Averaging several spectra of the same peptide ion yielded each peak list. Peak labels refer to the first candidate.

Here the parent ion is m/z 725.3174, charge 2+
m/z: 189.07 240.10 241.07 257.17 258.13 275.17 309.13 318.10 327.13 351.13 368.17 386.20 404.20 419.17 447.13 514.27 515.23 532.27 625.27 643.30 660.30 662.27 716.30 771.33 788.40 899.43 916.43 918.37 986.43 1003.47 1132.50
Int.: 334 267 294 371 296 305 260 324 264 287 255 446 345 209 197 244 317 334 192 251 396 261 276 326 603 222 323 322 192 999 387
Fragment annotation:
y2 +QK 275.17
y3 +E 404.20
y4 +Q 532.27
y5 +Q 660.30
y6 +Q 788.40
y7 +Q 916.43
y8 +S 1003.47
y9 +E 1132.50
b2 +MG 189.07
b3 +E 318.10
b4 +E 447.13
b6 +SQ 662.27
b8 +QQ 918.37
y2-H2O 257.17
y4-H2O 514.27
y4-NH3 515.23
y5-NH3 643.30
y6-NH3 771.33
y7-NH3 899.43
y8-NH3 986.43
a4 419.17
prec-H2O++ 716.30
Sequence: MGEESQQQQEQK
ID confidence: secure, 99%
Molecular formula: C56H92N18O25S | Intensity explained: 75% | Cleavages seen: 9 of 11 | Residues the ladder does not order: M1-G2, Q11-K12

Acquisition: The sample was taken from Rattus norvegicus. Peptide fragmentation: CID. Fragments were measured at unit resolution, so match them within 0.5 m/z.